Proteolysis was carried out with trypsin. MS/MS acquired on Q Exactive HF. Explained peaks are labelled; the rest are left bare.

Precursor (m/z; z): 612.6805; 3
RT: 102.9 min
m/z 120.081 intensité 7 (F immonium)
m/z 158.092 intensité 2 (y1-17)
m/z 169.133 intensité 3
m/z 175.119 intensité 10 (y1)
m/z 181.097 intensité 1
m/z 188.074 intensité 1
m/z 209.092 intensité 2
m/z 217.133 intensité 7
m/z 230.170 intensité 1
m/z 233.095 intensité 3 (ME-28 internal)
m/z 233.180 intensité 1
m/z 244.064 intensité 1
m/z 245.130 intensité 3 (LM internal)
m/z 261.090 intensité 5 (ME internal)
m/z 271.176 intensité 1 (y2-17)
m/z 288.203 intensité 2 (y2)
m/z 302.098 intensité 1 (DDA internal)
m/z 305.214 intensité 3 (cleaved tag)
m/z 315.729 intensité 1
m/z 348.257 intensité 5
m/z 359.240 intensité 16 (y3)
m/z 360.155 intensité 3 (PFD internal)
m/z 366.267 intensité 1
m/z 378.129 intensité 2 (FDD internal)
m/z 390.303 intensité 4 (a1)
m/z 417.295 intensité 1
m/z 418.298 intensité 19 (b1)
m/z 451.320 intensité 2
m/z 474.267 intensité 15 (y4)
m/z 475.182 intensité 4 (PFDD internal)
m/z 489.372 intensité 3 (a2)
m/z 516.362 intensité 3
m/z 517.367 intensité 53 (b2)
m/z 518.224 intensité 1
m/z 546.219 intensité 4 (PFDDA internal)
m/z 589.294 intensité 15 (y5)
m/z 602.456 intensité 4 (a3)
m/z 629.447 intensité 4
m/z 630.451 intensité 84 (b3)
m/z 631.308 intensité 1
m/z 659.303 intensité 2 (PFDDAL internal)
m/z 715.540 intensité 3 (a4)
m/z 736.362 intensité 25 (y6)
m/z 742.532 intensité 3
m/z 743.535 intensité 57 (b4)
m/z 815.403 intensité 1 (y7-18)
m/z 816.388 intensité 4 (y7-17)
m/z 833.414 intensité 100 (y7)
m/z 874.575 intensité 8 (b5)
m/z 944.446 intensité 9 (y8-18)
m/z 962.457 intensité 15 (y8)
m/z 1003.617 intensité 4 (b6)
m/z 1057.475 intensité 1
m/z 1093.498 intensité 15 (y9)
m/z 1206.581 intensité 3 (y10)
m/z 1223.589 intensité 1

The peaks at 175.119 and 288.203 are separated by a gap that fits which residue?
The separation is 113.084, consistent with leucine or isoleucine (L/I) at residue mass 113.084.

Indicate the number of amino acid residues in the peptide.
Its length is 13 residues.

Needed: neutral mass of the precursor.
Neutral mass: 1835.020 Da; formula: (m/z − 1.00728) × 3.

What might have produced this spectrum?
[TMTpro]-LVILMEPFDDALR
Estimated confidence: 0.99

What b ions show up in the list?
b1, b2, b3, b4, b5 and b6.